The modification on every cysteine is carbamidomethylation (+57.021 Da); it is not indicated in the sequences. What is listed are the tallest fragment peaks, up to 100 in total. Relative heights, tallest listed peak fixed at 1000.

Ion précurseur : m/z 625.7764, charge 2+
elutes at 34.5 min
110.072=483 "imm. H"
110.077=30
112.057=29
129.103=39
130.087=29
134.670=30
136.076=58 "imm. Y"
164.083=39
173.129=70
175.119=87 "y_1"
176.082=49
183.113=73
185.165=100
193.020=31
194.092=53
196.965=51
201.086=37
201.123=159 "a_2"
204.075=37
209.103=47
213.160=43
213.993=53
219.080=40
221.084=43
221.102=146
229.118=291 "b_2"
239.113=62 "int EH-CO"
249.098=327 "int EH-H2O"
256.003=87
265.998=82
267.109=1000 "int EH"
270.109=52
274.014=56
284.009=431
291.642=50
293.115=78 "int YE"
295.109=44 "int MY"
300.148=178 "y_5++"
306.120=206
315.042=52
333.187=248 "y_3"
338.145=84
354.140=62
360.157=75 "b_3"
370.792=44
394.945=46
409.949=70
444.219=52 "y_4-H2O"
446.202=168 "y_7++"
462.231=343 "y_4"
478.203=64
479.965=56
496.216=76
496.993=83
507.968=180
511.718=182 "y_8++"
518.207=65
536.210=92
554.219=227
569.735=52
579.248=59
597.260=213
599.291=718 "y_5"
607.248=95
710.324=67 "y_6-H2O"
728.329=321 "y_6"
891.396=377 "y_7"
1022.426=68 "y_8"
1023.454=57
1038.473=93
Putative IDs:
1. LDMYEHETGR	99%
Intensity explained: 59%

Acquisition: Taxonomy: Homo sapiens. Ions fragmented via HCD.